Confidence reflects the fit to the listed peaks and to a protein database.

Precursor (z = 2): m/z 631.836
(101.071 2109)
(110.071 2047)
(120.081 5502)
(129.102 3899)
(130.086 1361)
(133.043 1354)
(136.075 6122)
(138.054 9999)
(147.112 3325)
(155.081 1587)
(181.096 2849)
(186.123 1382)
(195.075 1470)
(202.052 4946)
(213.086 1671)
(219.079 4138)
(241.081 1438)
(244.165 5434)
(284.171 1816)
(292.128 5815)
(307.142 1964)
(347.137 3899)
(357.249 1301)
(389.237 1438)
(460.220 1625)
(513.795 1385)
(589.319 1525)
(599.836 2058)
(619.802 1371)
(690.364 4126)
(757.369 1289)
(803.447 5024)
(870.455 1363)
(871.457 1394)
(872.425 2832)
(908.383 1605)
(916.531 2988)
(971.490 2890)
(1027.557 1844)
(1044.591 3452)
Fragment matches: [(803.447, "y7"), (219.079, "b2"), (690.364, "y6"), (129.102, "y1-H2O"), (347.137, "b3"), (1044.591, "y9"), (147.112, "y1"), (916.531, "y8"), (101.071, "imm Q"), (599.836, "parent-CH4SO++"), (1027.557, "y9-NH3"), (460.220, "b4"), (155.081, "b2-CH4SO"), (589.319, "y5"), (389.237, "y3"), (513.795, "y9-H2O++"), (130.086, "y1-NH3")]
Top candidate: AM(+15.99)QLLTAEIEK
Match probability: 99%
Next best: none
Elemental formula: C54H95N13O19S; Calculated mass: 1261.6588 Da; Explained intensity: 40%; Bond coverage: 7 of 10; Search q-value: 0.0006; Protein match: KH domain-containing, RNA-binding, signal transduction-associated protein 1 (KHDRBS1, Q07666); Measured neutral mass: 1261.657 Da; Order not fixed by the main ion series: A1-M2, A7-E8, I9-E10

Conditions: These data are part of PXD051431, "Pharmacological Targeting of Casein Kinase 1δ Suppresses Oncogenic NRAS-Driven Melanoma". Taxon: Homo sapiens. Proteins were digested with trypsin. The instrument in this experiment was Q Exactive; ions were fragmented by HCD.